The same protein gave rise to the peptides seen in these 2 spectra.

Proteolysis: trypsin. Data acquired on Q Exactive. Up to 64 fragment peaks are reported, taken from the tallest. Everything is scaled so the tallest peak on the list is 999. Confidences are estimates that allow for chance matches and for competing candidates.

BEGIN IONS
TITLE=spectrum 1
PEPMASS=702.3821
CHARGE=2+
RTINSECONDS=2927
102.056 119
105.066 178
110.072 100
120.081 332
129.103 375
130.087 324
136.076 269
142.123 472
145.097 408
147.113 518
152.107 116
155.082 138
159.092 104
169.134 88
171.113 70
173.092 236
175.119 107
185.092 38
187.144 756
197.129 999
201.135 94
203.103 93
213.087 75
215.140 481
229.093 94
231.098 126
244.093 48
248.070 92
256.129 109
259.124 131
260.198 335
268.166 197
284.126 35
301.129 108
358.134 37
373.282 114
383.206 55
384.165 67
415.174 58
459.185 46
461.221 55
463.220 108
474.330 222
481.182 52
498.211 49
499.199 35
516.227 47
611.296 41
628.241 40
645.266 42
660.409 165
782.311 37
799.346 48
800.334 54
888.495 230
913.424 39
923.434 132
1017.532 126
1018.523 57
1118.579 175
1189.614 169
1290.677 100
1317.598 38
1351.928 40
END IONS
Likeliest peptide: ITATENNWTIIK, 0.99
Marked peaks: immonium E (102.056) | y1-18 (129.103) | y1-17 (130.087) | int. TA-28 (145.097) | y1 (147.113) | int. TA-18 (155.082) | immonium W (159.092) | int. TA (173.092) | a2 (187.144) | b2-18 (197.129) | int. TE-28 (203.103) | int. TE-18 (213.087) | b2 (215.140) | int. NN (229.093) | int. TE (231.098) | int. EN (244.093) | y2 (260.198) | b3-18 (268.166) | int. NW (301.129) | int. ENN (358.134) | y3 (373.282) | int. NNW (415.174) | int. TENN (459.185) | y4 (474.330) | y5 (660.409) | y7 (888.495) | y8 (1017.532) | y9 (1118.579) | y10 (1189.614) | y11 (1290.677)

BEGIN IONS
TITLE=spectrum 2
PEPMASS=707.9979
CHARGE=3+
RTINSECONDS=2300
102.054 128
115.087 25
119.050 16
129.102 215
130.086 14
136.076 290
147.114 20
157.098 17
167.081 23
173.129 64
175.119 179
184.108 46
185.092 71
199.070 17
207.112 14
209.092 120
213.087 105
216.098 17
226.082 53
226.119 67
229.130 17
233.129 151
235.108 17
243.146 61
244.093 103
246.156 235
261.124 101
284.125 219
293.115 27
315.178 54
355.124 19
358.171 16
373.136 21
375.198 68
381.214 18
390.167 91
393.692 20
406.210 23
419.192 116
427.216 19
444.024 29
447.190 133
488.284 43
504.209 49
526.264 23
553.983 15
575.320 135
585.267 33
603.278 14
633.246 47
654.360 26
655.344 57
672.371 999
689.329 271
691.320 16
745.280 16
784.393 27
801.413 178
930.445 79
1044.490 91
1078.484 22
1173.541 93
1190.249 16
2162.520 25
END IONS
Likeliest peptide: NKPDAYPYENEEPSIEAR, 0.98
Marked peaks: immonium E (102.054) | immonium Y (136.076) | int. PS-28 (157.098) | int. PS-18 (167.081) | y1 (175.119) | int. PS (185.092) | int. AY-28 (207.112) | int. PD (213.087) | int. EN-28 (216.098) | int. EN-18 (226.082) | b2-17 (226.119) | y2-17 (229.130) | int. YP-28 (233.129) | int. AY (235.108) | b2 (243.146) | int. EN (244.093) | y2 (246.156) | int. YP (261.124) | int. PDA (284.125) | int. YE (293.115) | int. ENE-18 (355.124) | y3-17 (358.171) | int. ENE (373.136) | y3 (375.198) | int. PYE (390.167) | b7(2+) (393.692) | int. PDAY (447.190) | y4 (488.284) | int. PYEN (504.209) | b5 (526.264) | y5 (575.320) | y6-18 (654.360) | y6-17 (655.344) | y6 (672.371) | b6 (689.329) | y7-17 (784.393) | y7 (801.413) | y8 (930.445) | y9 (1044.490) | b9 (1078.484) | y10 (1173.541)

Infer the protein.
Uncharacterized protein (HMPREF9195_00560, A0AA87NNN3, Treponema medium).

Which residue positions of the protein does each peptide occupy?
NKPDAYPYENEEPSIEAR (481-498), ITATENNWTIIK (499-510).

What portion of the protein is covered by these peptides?
Residue count: 30 covered of 511 total (6%).